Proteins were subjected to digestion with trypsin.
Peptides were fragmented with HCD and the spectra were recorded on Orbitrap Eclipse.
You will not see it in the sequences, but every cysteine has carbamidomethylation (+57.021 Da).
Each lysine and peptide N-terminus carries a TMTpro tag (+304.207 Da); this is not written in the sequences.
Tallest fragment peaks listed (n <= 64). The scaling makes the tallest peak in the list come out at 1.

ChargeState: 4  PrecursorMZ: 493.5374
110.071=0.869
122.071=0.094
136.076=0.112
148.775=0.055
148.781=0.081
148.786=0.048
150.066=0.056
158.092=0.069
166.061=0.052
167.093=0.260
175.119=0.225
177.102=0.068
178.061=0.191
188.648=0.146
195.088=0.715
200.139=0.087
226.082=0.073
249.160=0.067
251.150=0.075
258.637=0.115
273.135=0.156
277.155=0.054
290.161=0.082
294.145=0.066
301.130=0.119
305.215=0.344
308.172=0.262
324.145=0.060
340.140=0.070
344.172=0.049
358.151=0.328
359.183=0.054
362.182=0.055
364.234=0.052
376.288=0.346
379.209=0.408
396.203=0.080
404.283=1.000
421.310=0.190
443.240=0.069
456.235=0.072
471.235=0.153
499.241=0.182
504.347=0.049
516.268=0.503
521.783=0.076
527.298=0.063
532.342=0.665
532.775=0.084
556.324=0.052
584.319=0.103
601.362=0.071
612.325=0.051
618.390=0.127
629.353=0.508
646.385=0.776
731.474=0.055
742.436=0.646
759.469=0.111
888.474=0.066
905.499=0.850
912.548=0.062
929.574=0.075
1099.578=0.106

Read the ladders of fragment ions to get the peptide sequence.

Given a precursor m/z of 493.5374 and a charge of 4+, the neutral mass equals 1970.120 Da.

y ladder (C-terminus first), start = water + proton (19.018):
y1 175.119: +156.101 = R
y3 379.209: +204.090 = a gap that fits F + G (order open)
y4 516.268: +137.059 = H
y5 629.353: +113.085 = L/I
y6 742.436: +113.083 = L/I
y7 905.499: +163.063 = Y
y9 1099.578: +194.079 = a gap that fits G + H (order open)
Intact peptide (MH+) less the final y ion: 871.55 = a gap of unknown composition

b series read N-terminus first; origin at a proton (1.007):
b1 404.283: +403.276 = V with the terminal +304.21
b2 532.342: +128.059 = Q
b3 646.385: +114.043 = N
b4 759.469: +113.084 = L/I
b6 929.574: +170.105 = a gap that fits A + V, or G + L/I (order open)

Joining the ladders at b 759.469 and y 1099.578: 113.09 = L/I
Joining the ladders at b 929.574 and y 1099.578: 57.02 = G
Joining the ladders at b 929.574 and y 905.499: 137.06 = H

Sequence with mass gaps: VQNLLGHYLLH{204.090}R. Read L as L or I.

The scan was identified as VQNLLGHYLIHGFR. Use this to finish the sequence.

GF weighs 204.090, for the gap of 204.090.
Its calculated mass is 1970.117 Da, and the precursor gives 1970.120.

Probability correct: 0.99
Labelled peaks: 110.07 (immonium H), 136.08 (immonium Y), 158.09 (y1-NH3), 167.09 (GH-CO internal), 175.12 (y1), 195.09 (GH internal), 249.16 (YL-CO internal), 251.15 (IH internal), 258.64 (y4²⁺), 273.14 (HY-CO internal), 277.16 (YL internal), 301.13 (HY internal), 305.22 (intact tag), 308.17 (LGH internal), 358.15 (GHY internal), 362.18 (y3-NH3), 364.23 (LIH internal), 376.29 (a1), 379.21 (y3), 404.28 (b1), 471.24 (LGHY internal), 499.24 (y4-NH3), 504.35 (a2), 516.27 (y4), 521.78 (y8²⁺), 527.30 (HYLI internal), 532.34 (b2), 612.33 (y5-NH3), 618.39 (a3), 629.35 (y5), 646.39 (b3), 731.47 (a4), 742.44 (y6), 759.47 (b4), 888.47 (y7-NH3), 905.50 (y7), 912.55 (b6-NH3), 929.57 (b6), 1099.58 (y9)